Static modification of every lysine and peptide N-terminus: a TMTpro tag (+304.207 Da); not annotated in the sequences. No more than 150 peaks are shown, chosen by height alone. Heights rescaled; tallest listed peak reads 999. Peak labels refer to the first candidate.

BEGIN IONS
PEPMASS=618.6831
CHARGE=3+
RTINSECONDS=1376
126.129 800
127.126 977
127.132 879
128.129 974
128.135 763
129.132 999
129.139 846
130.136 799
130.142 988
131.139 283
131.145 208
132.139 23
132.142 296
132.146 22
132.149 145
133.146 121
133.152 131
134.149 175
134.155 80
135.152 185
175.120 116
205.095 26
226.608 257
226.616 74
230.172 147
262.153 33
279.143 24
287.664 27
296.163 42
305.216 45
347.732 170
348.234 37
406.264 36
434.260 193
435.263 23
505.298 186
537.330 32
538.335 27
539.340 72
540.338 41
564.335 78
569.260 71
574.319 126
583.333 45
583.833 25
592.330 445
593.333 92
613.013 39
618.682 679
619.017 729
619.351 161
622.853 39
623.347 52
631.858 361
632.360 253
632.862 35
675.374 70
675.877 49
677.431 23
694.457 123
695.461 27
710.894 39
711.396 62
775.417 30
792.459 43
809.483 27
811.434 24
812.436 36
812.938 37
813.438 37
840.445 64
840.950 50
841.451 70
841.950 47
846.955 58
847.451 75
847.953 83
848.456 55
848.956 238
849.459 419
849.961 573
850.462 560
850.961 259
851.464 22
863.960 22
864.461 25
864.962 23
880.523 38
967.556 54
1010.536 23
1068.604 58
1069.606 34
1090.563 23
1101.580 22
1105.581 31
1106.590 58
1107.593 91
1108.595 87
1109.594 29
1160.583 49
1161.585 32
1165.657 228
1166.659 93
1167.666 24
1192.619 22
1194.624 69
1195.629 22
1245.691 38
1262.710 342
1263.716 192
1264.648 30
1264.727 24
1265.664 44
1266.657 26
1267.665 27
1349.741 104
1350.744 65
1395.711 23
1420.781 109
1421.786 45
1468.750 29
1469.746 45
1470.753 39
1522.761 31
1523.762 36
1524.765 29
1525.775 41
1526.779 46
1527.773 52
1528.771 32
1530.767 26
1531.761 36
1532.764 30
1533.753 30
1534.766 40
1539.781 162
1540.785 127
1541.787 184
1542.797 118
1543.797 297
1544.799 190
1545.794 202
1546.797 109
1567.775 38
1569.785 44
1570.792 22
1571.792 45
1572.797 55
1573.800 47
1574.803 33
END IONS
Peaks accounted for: 126.129: reporter, 127.126: reporter, 127.132: reporter, 128.129: reporter, 128.135: reporter, 129.132: reporter, 129.139: reporter, 130.136: reporter, 130.142: reporter, 131.139: reporter, 131.145: reporter, 132.139: reporter, 132.142: reporter, 132.146: reporter, 132.149: reporter, 133.146: reporter, 133.152: reporter, 134.149: reporter, 134.155: reporter, 135.152: reporter, 175.120: y1, 262.153: y2, 296.163: int(PPT), 305.216: intact tag, 347.732: y3^2, 348.234: y3^2 13C, 406.264: a1, 434.260: b1, 435.263: b1 13C, 505.298: b2, 564.335: a3, 569.260: int(PPTSAD), 574.319: b3-18, 583.333: y8^2, 583.833: y8^2 13C, 592.330: b3, 593.333: b3 13C, 613.013: precursor-17^3, 618.682: precursor^3, 619.017: precursor^3 13C, 619.351: precursor^3 13C2, 622.853: y9-18^2, 623.347: y9-17^2, 631.858: y9^2, 632.360: y9^2 13C, 632.862: y9^2 13C2, 675.374: y10^2, 675.877: y10^2 13C, 677.431: y3-17, 694.457: y3, 695.461: y3 13C, 710.894: y11^2, 711.396: y11^2 13C, 792.459: y4-17, 809.483: y4, 880.523: y5, 967.556: y6, 1068.604: y7, 1069.606: y7 13C, 1160.583: b9, 1161.585: b9 13C, 1165.657: y8, 1166.659: y8 13C, 1167.666: y8 13C2, 1245.691: y9-17, 1262.710: y9, 1263.716: y9 13C, 1264.727: y9 13C2, 1349.741: y10, 1350.744: y10 13C, 1420.781: y11, 1421.786: y11 13C
Ranking: {"EASPPTSADKSR": "confident, 99%"}
PTMs: only the fixed ones | Molecular formula: C66[13C]14H134N18[15N]4O27 | Cleavages seen: 11 of 11 | Protein: Microtubule-associated protein 2 (Map2, P20357) | Position in protein: 936-947 | Species: Mus musculus | Observed mass: 1853.027 Da | Stretches of unproven order: none

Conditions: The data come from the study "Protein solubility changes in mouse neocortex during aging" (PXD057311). The sample comes from Mus musculus. Experimental condition: run type: fraction series; material: neocortex; fraction: basic pH fraction 54. For digestion, trypsin was used. The measurements used Orbitrap Exploris 480 as the mass spectrometer and HCD for fragmentation.